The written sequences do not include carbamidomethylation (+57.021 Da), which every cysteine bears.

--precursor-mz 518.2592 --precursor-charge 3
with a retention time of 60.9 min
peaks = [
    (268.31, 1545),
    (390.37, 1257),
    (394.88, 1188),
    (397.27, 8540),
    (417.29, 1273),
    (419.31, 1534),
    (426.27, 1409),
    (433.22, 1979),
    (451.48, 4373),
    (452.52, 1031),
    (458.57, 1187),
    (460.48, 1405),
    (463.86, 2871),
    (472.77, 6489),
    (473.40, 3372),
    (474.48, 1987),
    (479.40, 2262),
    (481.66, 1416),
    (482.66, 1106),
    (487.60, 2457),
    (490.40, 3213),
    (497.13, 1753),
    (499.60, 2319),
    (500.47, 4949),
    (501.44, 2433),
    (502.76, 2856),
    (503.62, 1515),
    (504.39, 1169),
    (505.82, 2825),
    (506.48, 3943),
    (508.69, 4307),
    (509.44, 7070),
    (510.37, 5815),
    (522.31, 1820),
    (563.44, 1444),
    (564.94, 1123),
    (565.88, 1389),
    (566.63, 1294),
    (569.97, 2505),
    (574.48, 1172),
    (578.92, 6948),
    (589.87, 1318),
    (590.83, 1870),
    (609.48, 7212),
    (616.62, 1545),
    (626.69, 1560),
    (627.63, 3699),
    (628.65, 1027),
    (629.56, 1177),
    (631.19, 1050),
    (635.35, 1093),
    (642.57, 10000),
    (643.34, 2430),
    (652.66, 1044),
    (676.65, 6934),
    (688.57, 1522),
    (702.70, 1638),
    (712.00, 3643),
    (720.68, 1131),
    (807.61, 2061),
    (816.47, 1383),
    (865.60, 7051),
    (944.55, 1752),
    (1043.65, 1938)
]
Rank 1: ELHGSEYQVIPDR(+10)
How sure: confident, 99%
Formula: C61[13C]6H103N15[15N]4O23; Monoisotopic mass: 1551.7557 Da; Precursor error: +0.1 ppm; Intensity explained: 25%; Cleavages seen: 5 of 12; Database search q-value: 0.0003; Protein: UDP-N-acetylglucosamine 1-carboxyvinyltransferase 2 (murA2, P65456); Location: 223-235; Order not shown by the fragments: E1-Y7, D12-R13
Fragment ions:
y3	397.27
y5	609.48
b10^2	578.92
b8^2	472.77
b11^2	627.63
b10-18^2	569.97
b9	1043.65
b9^2	522.31
b8	944.55
b4-18	419.31
b7	816.47

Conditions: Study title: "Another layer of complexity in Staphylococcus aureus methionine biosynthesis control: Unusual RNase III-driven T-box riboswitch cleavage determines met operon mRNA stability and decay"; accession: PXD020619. Source organism: Staphylococcus aureus subsp. aureus str. Newman. The protease used was trypsin. Precursor fragmentation: CID. Fragment masses are of low resolution, good to about 0.5 m/z.